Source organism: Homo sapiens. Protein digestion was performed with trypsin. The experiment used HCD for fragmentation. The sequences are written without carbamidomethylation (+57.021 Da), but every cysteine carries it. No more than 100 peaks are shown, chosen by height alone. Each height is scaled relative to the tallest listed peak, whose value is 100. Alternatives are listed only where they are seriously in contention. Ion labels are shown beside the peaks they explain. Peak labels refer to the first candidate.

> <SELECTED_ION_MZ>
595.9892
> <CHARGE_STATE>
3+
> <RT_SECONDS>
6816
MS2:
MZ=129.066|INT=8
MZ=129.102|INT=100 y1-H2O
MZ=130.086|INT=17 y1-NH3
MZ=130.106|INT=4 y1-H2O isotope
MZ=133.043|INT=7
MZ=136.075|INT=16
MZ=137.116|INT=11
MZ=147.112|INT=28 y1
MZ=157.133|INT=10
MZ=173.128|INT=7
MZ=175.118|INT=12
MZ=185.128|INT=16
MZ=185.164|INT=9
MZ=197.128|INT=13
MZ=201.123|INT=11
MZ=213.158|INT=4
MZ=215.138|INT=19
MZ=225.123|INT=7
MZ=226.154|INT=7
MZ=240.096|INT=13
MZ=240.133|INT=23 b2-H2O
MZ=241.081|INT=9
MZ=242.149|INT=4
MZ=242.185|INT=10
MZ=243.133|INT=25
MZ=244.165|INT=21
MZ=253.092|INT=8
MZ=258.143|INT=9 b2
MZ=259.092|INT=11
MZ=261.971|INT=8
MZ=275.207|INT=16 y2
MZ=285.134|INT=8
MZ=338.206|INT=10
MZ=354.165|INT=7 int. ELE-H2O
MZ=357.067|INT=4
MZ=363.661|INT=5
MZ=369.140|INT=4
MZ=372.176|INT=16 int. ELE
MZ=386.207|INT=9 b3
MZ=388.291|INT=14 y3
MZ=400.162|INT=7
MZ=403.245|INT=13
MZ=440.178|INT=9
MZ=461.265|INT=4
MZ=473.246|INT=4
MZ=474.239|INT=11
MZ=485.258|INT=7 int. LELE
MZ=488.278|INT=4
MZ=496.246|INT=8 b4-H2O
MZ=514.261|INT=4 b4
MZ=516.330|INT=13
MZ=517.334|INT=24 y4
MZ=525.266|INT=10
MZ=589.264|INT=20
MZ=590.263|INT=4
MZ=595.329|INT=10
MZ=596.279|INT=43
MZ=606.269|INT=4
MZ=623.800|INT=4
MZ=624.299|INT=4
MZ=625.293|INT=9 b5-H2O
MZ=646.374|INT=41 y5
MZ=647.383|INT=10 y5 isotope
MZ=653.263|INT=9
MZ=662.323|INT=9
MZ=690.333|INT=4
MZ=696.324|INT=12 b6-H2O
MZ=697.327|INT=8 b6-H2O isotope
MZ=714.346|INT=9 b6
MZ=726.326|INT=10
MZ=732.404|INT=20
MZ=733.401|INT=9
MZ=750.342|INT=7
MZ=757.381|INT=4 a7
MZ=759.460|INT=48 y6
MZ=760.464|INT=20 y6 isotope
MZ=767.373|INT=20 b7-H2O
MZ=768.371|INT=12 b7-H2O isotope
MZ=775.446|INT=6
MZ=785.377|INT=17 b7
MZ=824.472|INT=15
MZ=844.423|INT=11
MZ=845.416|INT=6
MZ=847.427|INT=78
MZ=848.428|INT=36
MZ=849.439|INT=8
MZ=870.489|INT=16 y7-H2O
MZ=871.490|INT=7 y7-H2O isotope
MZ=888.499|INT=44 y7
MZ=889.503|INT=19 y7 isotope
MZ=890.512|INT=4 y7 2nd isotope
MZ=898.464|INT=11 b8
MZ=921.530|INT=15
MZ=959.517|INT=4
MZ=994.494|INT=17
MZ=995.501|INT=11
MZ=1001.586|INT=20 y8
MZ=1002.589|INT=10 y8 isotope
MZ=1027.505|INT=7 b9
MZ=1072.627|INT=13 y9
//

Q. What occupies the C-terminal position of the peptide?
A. Lysine (K).

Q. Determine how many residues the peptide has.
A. It contains 15 residues.

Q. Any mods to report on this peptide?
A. Reportable modification: yes; deamidation on Q1.

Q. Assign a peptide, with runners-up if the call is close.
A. Q[Deamidated]KQQEAALELEELKK
Reliability: 98%
Also possible: none